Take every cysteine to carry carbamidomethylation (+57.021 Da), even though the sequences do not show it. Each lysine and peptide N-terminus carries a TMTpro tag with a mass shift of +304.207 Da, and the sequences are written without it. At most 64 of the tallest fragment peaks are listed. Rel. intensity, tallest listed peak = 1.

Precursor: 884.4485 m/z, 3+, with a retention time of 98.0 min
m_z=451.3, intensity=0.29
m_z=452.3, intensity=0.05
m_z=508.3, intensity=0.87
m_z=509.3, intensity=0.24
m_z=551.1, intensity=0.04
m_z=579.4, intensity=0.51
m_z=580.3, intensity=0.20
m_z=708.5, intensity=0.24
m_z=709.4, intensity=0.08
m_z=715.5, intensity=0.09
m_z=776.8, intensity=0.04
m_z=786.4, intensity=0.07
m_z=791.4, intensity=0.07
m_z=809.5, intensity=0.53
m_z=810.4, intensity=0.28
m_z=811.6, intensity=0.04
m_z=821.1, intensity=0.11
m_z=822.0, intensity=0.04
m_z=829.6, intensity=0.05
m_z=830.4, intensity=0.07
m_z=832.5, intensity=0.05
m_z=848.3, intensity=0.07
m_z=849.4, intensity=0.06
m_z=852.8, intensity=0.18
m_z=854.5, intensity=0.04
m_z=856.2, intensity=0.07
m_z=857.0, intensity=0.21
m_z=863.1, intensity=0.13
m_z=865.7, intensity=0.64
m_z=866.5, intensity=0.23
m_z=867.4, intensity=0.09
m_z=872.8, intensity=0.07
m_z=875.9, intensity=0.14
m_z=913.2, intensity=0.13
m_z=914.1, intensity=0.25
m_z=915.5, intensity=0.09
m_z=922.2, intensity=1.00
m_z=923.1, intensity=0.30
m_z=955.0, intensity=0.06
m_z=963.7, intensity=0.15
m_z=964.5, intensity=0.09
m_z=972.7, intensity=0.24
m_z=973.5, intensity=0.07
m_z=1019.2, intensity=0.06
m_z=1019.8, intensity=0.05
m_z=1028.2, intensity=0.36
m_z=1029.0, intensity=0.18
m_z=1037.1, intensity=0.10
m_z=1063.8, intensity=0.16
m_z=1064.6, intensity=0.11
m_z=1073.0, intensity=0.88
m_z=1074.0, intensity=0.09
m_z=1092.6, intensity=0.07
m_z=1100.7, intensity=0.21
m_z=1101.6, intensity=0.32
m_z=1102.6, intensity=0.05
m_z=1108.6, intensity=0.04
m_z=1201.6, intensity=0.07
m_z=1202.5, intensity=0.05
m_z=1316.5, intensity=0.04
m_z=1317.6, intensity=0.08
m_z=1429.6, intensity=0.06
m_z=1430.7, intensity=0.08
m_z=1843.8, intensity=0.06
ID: SSSGYQGETDLNDAITEAGK 99%
Molecular formula: C99[13C]14H181N25[15N]4O43
Calculated monoisotopic mass: 2650.3219 Da
Intensity explained: 58%
Backbone bonds with an ion: 12 of 19
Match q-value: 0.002
Protein match: Sorting nexin-9 (SNX9, Q9Y5X1)
Precursor neutral mass: 2650.324 Da
Termini: one end was not made by the enzyme
Fragment matches: 451.3 [y1] | 452.3 [y1+i] | 508.3 [y2] | 509.3 [y2+i] | 579.4 [y3] | 580.3 [y3+i] | 708.5 [y4] | 709.4 [y4+i] | 715.5 [b11(2+)] | 776.8 [y12(2+)] | 786.4 [b5] | 791.4 [y5-18] | 809.5 [y5] | 810.4 [y5+i] | 821.1 [b13-18(2+)] | 865.7 [b14(2+)] | 913.2 [b15-18(2+)] | 922.2 [b15(2+)] | 963.7 [b16-18(2+)] | 972.7 [b16(2+)] | 1028.2 [b17-18(2+)] | 1037.1 [b17(2+)] | 1108.6 [y8] | 1201.6 [b9] | 1202.5 [b9+i] | 1316.5 [b10] | 1429.6 [b11]

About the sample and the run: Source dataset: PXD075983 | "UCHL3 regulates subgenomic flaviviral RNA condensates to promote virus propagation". Source organism: Homo sapiens. The study asks which host proteins associate with Zika virus subgenomic flaviviral RNA (sfRNA) during infection. HEK293 cells expressing a BoxB-tagged sfRNA or a control RNA motif together with the BASU biotin ligase were infected with Zika virus or mock-infected, and biotinylated proteins were captured on streptavidin and quantified by isobaric-labelled LC-MS/MS. Sample details: strain: HEK293; material: streptavidin pulldown of cell lysate; extract: biotinylated proteins (BASU proximity labelling, streptavidin enrichment); mixed conditions: ZIKV sfRNA-BoxB or control RNA motif, Zika virus or mock infection. The peptides come from proteins digested with trypsin. Recorded with CID fragmentation (instrument: Q Exactive HF). The fragment scans are low resolution (about ±0.5 m/z).